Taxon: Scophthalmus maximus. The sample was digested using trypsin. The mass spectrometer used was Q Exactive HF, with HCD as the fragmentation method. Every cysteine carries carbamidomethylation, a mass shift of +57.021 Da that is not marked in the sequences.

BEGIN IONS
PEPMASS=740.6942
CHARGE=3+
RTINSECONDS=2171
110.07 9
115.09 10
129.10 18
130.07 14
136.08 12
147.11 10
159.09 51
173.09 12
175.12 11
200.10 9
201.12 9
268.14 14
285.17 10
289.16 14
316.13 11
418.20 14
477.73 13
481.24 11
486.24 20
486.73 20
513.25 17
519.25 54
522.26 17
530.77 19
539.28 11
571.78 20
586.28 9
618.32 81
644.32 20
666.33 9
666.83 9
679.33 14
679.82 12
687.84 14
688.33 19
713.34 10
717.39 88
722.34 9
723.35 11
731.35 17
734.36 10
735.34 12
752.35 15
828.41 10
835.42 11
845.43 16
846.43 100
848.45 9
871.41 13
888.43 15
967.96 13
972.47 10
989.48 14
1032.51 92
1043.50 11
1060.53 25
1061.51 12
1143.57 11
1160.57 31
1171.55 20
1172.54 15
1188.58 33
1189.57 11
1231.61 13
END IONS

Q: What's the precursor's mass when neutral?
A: Taking the proton mass 1.00728 off the m/z and then multiplying by 3 gives 2219.061 Da.

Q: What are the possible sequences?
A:
  QRPDFSR(cit)TAQWEVVTENR, strong, 90%

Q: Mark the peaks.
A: 175.12 y1 | 289.16 y2 | 418.20 y3 | 519.25 y4 | 618.32 y5 | 717.39 y6 | 846.43 y7 | 1032.51 y8 | 1160.57 y9 | 1231.61 y10 | 666.83 y11(2+) | 285.17 b2 | 644.32 b5 | 731.35 b6 | 888.43 b7 | 989.48 b8 | 1060.53 b9 | 530.77 b9(2+) | 1188.58 b10 | 687.84 b11(2+) | 752.35 b12(2+) | 828.41 y7-H2O | 571.78 y9-H2O(2+) | 268.14 b2-NH3 | 713.34 b6-H2O | 871.41 b7-NH3 | 486.24 b8-H2O(2+) | 486.73 b8-NH3(2+) | 1043.50 b9-NH3 | 522.26 b9-NH3(2+) | 1171.55 b10-NH3 | 586.28 b10-NH3(2+) | 173.09 int(TA) | 200.10 int(AQ) | 201.12 int(VT) | 316.13 int(WE) | 159.09 immonium W

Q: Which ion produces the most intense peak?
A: m/z 846.43 is assigned as y7, that is, the last 7 residues (EVVTENR), charge 1+.